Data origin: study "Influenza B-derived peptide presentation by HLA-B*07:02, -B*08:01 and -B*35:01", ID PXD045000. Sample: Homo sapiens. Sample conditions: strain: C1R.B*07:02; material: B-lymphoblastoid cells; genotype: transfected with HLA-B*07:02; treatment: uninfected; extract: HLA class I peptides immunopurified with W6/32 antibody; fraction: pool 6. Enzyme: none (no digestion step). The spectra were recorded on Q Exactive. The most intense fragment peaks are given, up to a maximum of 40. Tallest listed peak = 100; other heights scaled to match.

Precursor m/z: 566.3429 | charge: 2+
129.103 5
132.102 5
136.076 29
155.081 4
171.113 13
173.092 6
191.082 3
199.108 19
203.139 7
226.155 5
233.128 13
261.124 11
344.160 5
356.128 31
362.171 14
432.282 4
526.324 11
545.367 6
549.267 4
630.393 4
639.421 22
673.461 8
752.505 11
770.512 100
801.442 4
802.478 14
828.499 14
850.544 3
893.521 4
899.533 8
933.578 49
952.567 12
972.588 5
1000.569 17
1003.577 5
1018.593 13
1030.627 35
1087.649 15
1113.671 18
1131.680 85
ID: TPYPKLKTAL 0.99
Chemical formula: C54H90N12O14 | Monoisotopic mass: 1130.6699 Da | Error: +1.1 ppm | Cleavages seen: 9 of 9 | Neutral mass: 1130.671 Da | Residues whose order the peaks leave open: none
Interpreted peaks:
- y7, 770.512
- precursor, 1131.680
- y8, 933.578
- y9, 1030.627
- imm Y, 136.076
- int(PKLKTA), 639.421
- b2, 199.108
- b3, 362.171
- b7, 828.499
- int(PY-CO), 233.128
- a2, 171.113
- int(PY), 261.124
- y7-H2O, 752.505
- y6, 673.461
- y2, 203.139
- y5, 545.367
- int(TA), 173.092
- int(PK), 226.155
- y1, 132.102
- b3-H2O, 344.160
- y4, 432.282
- int(TA-H2O), 155.081